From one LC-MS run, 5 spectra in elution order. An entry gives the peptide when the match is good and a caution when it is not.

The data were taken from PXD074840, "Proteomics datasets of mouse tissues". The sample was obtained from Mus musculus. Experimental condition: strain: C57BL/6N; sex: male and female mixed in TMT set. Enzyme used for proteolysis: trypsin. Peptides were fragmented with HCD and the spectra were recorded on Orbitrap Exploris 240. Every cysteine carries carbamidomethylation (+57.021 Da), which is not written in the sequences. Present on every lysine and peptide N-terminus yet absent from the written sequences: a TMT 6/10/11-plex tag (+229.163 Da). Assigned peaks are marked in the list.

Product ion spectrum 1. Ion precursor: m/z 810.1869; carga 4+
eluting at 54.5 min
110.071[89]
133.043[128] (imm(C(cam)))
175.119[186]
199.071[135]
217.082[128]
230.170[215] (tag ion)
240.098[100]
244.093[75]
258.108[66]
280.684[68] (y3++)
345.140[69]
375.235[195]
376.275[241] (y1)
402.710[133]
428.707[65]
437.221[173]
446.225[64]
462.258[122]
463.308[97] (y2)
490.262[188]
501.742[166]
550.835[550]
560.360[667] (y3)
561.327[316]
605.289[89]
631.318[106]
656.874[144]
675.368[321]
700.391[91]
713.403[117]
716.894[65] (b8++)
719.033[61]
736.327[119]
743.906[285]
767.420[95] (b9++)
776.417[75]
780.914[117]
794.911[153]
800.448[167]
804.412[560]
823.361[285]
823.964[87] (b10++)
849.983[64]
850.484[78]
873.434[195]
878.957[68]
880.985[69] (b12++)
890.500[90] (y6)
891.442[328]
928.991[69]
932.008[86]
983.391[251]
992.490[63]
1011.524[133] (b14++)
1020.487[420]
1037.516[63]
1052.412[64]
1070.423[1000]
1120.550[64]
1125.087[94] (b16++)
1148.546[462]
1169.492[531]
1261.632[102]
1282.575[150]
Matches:
* TVCIEKNETLGGTCLNVGCIPSK | 0.90
Calculated monoisotopic mass: 3236.7176 Da
Error: +0.3 ppm
Intensity explained: 18%
Observed mass: 3236.718 Da

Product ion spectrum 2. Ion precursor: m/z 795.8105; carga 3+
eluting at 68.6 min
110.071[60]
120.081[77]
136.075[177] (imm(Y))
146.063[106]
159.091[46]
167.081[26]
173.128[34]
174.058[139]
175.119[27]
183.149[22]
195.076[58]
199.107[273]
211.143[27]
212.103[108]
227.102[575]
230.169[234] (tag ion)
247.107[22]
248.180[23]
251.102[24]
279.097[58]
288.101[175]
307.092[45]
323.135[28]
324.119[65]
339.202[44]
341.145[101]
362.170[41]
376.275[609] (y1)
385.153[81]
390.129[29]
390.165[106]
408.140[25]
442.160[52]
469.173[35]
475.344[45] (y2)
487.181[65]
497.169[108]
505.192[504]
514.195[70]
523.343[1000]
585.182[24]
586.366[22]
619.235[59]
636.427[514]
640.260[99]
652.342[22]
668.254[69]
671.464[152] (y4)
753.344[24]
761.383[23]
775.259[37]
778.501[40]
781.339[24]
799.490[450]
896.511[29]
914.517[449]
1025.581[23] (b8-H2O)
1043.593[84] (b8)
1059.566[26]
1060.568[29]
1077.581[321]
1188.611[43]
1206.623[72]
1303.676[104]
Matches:
* VLQSLGSEPIQYAVPVVK | 0.60
Observed mass: 2384.410 Da

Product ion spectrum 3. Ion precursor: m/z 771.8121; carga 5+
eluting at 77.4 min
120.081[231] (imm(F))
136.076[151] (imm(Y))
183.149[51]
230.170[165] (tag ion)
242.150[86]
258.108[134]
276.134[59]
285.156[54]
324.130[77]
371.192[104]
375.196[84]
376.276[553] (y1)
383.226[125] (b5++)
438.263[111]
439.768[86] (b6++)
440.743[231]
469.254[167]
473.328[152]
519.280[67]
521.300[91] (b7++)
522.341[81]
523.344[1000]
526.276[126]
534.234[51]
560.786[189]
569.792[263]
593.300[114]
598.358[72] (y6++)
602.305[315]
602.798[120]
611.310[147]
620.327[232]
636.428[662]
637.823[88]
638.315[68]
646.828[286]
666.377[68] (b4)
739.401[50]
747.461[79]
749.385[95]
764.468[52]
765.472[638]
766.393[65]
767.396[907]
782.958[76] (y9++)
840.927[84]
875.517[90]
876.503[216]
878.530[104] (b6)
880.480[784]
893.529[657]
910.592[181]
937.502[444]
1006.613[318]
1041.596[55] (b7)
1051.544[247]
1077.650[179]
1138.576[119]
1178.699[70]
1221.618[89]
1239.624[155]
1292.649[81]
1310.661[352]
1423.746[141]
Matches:
* HGLEVIYMIEPIDEYCVQQLKEFEGK | 0.90
Calculated monoisotopic mass: 3854.0243 Da
Error: -0.0 ppm
Intensity explained: 14%
Observed mass: 3854.024 Da

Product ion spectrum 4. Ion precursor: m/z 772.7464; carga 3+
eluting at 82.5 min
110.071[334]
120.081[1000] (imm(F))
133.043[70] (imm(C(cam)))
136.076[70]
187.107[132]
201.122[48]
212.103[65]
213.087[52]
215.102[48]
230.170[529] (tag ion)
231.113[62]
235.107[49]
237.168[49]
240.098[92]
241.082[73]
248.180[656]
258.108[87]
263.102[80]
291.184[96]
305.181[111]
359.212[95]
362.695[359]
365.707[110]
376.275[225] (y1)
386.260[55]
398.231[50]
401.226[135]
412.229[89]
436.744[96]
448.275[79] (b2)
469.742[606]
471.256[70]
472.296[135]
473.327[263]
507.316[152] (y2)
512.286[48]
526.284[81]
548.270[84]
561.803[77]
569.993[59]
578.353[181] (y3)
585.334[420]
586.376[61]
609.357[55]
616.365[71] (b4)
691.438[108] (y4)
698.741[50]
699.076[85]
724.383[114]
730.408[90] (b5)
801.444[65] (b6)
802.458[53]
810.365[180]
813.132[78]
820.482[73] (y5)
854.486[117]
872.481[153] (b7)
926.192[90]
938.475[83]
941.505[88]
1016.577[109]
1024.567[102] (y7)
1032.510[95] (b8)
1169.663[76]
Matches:
* AFPANAACFLGFEIAMK | 0.99
Calculated monoisotopic mass: 2315.2212 Da
Error: -1.7 ppm
Intensity explained: 33%
Observed mass: 2315.217 Da

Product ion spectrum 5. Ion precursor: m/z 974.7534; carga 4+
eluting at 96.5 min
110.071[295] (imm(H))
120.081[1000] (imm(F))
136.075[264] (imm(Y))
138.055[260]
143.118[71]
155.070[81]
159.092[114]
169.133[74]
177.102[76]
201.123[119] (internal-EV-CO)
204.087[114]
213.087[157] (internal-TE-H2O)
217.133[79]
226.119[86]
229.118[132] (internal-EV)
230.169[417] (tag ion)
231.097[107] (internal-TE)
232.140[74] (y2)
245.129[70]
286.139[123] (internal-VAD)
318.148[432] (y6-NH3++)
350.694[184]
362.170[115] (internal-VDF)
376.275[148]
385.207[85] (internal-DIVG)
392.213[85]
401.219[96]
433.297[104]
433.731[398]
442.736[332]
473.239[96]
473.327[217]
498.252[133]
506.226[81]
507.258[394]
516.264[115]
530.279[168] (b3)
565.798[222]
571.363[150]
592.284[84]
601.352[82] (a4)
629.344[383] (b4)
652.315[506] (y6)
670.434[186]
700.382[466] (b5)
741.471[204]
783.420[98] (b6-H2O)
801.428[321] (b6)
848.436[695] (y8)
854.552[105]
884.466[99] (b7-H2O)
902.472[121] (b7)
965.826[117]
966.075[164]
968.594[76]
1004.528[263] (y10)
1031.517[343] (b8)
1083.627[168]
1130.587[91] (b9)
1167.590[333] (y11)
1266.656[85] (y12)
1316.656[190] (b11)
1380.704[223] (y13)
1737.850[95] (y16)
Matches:
* GENVATTEVADIVGLVDFVEEVNVYGVPVPGHEGR | 0.99
Calculated monoisotopic mass: 3894.9843 Da
Error: +0.1 ppm
Intensity explained: 62%
Observed mass: 3894.984 Da